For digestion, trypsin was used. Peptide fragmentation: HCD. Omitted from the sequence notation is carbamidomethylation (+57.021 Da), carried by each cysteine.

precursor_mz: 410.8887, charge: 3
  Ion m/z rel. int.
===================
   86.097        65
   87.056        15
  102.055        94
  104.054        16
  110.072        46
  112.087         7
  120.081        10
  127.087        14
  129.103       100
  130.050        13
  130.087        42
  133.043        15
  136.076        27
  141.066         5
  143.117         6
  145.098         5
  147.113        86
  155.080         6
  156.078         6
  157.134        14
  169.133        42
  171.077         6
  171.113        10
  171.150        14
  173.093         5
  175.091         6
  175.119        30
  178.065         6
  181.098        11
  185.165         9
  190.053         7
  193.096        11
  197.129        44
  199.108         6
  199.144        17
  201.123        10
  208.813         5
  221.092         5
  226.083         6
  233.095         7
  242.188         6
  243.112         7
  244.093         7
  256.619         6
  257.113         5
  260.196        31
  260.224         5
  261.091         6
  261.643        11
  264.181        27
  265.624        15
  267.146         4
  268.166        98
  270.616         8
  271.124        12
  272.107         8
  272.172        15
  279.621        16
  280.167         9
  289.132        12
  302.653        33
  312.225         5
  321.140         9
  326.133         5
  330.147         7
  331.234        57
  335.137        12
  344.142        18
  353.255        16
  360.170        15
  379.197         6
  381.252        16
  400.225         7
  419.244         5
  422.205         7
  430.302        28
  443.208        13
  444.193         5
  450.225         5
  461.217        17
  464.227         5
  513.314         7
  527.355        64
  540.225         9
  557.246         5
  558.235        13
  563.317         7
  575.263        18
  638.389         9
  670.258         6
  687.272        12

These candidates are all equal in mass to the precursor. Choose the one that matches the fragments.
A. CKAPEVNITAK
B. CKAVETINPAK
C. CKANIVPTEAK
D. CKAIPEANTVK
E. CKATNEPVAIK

E; CKATNEPVAIK. Matched ions (b and y): 3 for A, 3 for B, 3 for C, 3 for D and 10 for E.

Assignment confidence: almost certain, 99%
Ion assignments:
m/z 129.103: y1-H2O
m/z 268.166: internal-PVA
m/z 102.055: imm E
m/z 147.113: y1
m/z 86.097: imm L/I
m/z 527.355: y5
m/z 331.234: y3
m/z 130.087: y1-NH3
m/z 260.196: y2
m/z 430.302: y4
m/z 264.181: y5^2
m/z 344.142: b6-NH3^2
m/z 575.263: b5
m/z 461.217: b4
m/z 279.621: b5-NH3^2
m/z 381.252: internal-PVAI
m/z 133.043: a1
m/z 360.170: b3
m/z 87.056: imm N
m/z 558.235: b5-NH3
m/z 443.208: b4-H2O
m/z 289.132: b2
m/z 271.124: b2-H2O
m/z 687.272: b6-NH3
m/z 638.389: y6-H2O
m/z 272.107: b2-NH3
m/z 242.188: y2-H2O
m/z 557.246: b5-H2O
m/z 444.193: b4-NH3